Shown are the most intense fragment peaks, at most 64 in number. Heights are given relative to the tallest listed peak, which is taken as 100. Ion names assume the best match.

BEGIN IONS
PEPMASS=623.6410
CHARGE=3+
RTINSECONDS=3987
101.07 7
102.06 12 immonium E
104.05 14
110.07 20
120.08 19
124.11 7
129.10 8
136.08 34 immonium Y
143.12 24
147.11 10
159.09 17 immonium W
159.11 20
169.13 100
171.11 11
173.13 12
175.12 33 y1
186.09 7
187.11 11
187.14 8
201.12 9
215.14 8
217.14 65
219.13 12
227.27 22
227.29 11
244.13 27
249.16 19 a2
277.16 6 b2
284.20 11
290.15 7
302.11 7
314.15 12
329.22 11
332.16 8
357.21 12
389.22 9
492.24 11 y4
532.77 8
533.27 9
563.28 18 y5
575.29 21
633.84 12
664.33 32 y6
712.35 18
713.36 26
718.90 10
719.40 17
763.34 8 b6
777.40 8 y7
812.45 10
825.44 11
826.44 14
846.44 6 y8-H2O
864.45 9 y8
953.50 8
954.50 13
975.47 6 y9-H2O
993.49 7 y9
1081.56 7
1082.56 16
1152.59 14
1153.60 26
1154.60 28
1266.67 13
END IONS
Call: YINADWIESLTATSER [very strong]
Modifications: none; Mass error: +3.2 ppm; Intensity explained: 22%; Bonds covered: 9 of 15; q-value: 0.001; Cleavage: one end was not made by the enzyme; Residues whose order the peaks leave open: Y1-I2, N3-W6, T13-E15

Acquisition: Digestion enzyme: trypsin. The data were collected using HCD fragmentation.